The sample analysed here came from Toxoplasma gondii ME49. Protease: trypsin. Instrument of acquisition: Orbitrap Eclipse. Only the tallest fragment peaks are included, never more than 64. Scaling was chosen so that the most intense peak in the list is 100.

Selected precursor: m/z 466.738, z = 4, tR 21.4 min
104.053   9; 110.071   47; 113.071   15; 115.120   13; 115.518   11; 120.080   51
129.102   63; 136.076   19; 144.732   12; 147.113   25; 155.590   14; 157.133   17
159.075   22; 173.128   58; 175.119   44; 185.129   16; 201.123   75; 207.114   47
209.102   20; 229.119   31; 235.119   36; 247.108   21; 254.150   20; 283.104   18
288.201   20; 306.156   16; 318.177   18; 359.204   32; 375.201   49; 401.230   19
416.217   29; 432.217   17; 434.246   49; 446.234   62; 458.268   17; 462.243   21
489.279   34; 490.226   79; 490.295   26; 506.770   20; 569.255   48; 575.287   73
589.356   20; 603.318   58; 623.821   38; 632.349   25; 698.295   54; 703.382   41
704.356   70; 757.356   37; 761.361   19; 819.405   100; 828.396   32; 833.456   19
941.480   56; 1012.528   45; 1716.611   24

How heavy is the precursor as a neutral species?
1862.923 Da, calculated as (m/z − 1.00728) × 4.

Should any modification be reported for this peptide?
No.

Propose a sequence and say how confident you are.
ASLASSTPHALASSHSPSR
ID confidence: confident
Close rivals: none found

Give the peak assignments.
- 110.071: H immonium
- 159.075: b2
- 175.119: y1
- 254.150: b3-18
- 306.156: int PHA
- 359.204: y3
- 416.217: y12^3
- 446.234: y4
- 462.243: precursor-18^4
- 506.770: y10^2
- 575.287: y11^2
- 623.821: y12^2
- 757.356: y7
- 761.361: y15^2
- 828.396: y8
- 941.480: y9
- 1012.528: y10

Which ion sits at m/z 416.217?
Assignment for m/z 416.217: y12^3, i.e. the last 12 residues (PHALASSHSPSR), charge 3+.

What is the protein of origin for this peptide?
Uncharacterized protein (TGME49_320160, S8GSI0), residues 627 to 645.